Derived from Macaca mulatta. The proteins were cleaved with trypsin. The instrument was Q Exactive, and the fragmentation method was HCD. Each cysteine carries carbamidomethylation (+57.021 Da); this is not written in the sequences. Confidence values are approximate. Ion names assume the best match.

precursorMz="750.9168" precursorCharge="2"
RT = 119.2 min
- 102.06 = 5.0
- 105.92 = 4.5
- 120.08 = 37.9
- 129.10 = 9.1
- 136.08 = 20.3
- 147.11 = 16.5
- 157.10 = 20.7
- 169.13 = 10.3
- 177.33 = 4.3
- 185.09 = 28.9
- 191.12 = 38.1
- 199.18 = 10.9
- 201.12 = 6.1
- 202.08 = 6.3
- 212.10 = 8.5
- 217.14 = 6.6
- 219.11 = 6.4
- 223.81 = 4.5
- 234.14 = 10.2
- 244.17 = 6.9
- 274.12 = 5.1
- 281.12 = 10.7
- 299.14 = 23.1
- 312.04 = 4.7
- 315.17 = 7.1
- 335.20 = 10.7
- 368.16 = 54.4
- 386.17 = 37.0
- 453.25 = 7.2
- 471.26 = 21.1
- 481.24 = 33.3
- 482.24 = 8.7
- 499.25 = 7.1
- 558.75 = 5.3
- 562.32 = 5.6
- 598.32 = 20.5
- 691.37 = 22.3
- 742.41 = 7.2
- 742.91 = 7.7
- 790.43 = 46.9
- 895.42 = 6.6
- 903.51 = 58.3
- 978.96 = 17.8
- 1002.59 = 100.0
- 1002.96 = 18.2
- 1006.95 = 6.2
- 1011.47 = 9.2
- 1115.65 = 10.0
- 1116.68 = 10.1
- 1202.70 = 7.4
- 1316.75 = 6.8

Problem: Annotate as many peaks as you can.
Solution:
y1	147.11
y2	234.14
y3	335.20
y5	562.32
y6	691.37
y7	790.43
y8	903.51
y9	1002.59
y10	1115.65
y11	1202.70
y12	1316.75
b2	185.09
b3	299.14
b4	386.17
b5	499.25
b6	598.32
y1-H2O	129.10
b3-H2O	281.12
b4-H2O	368.16
b5-H2O	481.24
a2	157.10
a5	471.26
prec-NH3²⁺	742.41
int SI	201.12
int NS	202.08
int PN	212.10
int NSI	315.17
immonium E	102.06
prec-NH3²⁺ iso1	742.91

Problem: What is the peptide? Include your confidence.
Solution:
1) SPNSIVIVENLTSK, almost certain